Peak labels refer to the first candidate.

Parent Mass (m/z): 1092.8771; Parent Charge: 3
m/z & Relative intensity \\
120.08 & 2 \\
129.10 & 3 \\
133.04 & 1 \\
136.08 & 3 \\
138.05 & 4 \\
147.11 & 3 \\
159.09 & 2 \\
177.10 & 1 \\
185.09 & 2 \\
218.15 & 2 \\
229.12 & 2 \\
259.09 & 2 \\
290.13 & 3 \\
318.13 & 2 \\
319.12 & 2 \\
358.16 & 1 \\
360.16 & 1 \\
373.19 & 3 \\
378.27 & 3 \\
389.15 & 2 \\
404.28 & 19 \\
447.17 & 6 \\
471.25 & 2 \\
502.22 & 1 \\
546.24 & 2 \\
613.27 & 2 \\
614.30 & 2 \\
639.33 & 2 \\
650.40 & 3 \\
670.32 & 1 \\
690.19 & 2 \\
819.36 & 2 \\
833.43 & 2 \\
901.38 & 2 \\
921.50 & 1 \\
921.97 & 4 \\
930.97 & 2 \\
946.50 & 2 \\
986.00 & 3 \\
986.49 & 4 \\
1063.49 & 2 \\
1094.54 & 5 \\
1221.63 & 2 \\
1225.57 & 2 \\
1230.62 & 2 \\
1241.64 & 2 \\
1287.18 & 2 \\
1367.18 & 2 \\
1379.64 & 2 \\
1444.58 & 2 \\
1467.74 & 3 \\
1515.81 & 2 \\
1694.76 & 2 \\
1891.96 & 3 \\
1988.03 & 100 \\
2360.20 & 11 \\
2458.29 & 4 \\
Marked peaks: 147.11 y1, 218.15 y2, 1988.03 y18, 2458.29 y22, 318.13 b2, 447.17 b3, 546.24 b4, 819.36 b6, 129.10 y1-H2O, 986.00 y18-NH3 2+, 290.13 a2, 229.12 internal EV, 259.09 internal EE, 358.16 internal VEE, 360.16 internal MEV, 373.19 internal VC(cam)L, 389.15 internal EVC(cam), 471.25 internal LVEE, 133.04 imm C(cam), 136.08 imm Y, 159.09 imm W
Call: WMEVC(cam)LVEELPPTTELEEGLRN(deam)GVYLAK (moderate, 75%)

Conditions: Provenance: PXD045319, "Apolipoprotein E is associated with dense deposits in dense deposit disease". Organism of origin: Homo sapiens. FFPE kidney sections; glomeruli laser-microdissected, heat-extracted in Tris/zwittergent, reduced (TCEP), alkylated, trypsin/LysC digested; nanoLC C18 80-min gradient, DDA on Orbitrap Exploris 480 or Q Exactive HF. Experimental condition: material: laser-microdissected glomeruli (FFPE kidney biopsy). Digested with trypsin.